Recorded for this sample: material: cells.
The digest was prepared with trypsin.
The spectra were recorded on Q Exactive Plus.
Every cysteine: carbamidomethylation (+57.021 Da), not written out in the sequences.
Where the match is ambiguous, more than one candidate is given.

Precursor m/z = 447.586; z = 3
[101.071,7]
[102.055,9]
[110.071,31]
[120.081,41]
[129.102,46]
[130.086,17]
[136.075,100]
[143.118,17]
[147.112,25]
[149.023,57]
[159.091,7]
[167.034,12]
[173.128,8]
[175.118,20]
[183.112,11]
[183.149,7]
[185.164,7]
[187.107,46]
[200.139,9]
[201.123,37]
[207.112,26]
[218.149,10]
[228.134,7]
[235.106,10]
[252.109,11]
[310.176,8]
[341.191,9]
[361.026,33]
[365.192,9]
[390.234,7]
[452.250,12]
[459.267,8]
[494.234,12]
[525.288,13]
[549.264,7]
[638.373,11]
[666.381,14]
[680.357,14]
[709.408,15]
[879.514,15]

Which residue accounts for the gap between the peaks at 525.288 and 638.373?
For a gap of 113.085, the match is leucine or isoleucine (L/I), with residue mass 113.084.

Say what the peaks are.
175.118 (y1), 525.288 (y4), 638.373 (y5), 709.408 (y6), 879.514 (y8), 235.106 (b2), 207.112 (a2), 228.134 (int(GGI)), 365.192 (int(IHN)), 110.071 (Imm-H), 136.075 (Imm-Y)

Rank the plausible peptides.
#1 YAGGIGLAIHNVR 99%

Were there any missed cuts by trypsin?
Zero.